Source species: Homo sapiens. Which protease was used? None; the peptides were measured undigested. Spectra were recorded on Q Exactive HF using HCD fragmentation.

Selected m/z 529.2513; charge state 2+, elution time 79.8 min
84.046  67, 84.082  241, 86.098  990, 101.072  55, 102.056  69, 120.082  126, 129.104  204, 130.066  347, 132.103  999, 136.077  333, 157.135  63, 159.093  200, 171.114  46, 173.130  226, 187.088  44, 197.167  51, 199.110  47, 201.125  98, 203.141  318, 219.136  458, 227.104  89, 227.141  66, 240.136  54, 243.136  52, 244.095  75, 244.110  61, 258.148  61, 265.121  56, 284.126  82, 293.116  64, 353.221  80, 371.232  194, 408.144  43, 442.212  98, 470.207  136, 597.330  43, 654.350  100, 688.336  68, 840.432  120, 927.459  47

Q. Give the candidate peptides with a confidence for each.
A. YEDQYGVAL [0.99]

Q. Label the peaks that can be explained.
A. 84.046: E-H2O immonium | 86.098: L/I immonium | 101.072: Q immonium | 102.056: E immonium | 132.103: y1 | 136.077: Y immonium | 171.114: internal VA | 203.141: y2 | 244.095: internal DQ | 265.121: a2 | 293.116: b2 | 408.144: b3

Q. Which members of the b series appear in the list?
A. b2 and b3.

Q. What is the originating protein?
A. Protein Niban 2 (NIBAN2, Q96TA1), residues 32 to 40.

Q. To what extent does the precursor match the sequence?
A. Taking 529.2455 as the calculated m/z, the error equals +11.0 ppm.

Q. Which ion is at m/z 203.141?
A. The signal at m/z 203.141 is annotated y2: the last 2 residues (AL), charge 1+.